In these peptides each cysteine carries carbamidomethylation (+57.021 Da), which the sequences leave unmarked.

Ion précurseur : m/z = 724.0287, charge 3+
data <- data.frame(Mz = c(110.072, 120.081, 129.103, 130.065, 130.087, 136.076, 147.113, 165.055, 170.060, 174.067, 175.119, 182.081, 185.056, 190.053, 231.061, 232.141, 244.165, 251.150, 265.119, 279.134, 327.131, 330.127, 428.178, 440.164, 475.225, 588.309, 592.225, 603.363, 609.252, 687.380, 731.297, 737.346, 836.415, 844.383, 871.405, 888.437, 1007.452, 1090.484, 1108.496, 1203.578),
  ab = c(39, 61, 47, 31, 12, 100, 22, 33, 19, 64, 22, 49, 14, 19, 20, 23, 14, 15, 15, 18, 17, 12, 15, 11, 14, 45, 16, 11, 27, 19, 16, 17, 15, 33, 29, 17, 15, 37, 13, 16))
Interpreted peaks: 182.081 = y1+, 609.252 = y5+, 737.346 = y6+, 836.415 = y7+, 231.061 = b2+, 330.127 = b3+, 731.297 = b6+, 844.383 = b7+, 1007.452 = b8+, 1108.496 = b9+, 265.119 = y2-H2O+, 592.225 = y5-NH3+, 1090.484 = b9-H2O+, 1203.578 = b10-H2O+, 251.150 = int(HL), 327.131 = int(PDN), 428.178 = int(PDNT), 110.072 = imm. H, 136.076 = imm. Y
Candidate: DDVYTHLYTLIVKPDNTY
Certainty: 99%
Chemical formula: C100H148N22O32 | Calculated monoisotopic mass: 2169.0630 Da | Share of listed intensity explained: 47% | Cleavage: one end was not made by the enzyme | Order not shown by the fragments: Y4-H6, P14-T17

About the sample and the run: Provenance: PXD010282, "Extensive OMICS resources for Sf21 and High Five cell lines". The study covers Spodoptera frugiperda and Trichoplusia ni. Sample conditions: strain: Sf21; material: cells; extract: tryptic peptides, high pH reversed-phase prefractionated; method: MaxQuant Andromeda peak list, HCD FTMS. Cleaved with trypsin. Where isotope peaks gave a fragment's charge, it was converted to its singly charged m/z.